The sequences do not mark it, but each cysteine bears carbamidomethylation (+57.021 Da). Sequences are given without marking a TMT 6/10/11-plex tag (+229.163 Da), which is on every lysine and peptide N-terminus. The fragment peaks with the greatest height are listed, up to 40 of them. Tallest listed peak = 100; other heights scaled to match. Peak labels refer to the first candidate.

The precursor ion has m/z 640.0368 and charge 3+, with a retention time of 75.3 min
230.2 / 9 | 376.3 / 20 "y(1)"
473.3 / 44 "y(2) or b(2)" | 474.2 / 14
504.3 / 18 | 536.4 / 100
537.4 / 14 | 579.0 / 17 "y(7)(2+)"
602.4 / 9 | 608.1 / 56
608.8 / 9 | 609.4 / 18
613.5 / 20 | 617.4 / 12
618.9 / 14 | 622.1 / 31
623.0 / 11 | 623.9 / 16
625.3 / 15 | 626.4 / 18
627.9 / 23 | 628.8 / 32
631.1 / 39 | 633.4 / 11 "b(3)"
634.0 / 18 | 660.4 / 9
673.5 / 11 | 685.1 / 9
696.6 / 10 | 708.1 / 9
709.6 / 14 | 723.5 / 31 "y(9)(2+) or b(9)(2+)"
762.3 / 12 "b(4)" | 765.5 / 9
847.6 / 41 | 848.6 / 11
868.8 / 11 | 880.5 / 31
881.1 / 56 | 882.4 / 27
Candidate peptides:
#1 ENCEALAAKPK, tentative
Measured neutral mass: 1917.089 Da

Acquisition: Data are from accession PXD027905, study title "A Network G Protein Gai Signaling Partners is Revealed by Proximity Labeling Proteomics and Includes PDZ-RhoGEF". The biological source of the sample is Homo sapiens. The peptides result from digestion with trypsin. Data were collected with CID fragmentation on Orbitrap Fusion. Fragments were measured at unit resolution, so match them within 0.5 m/z.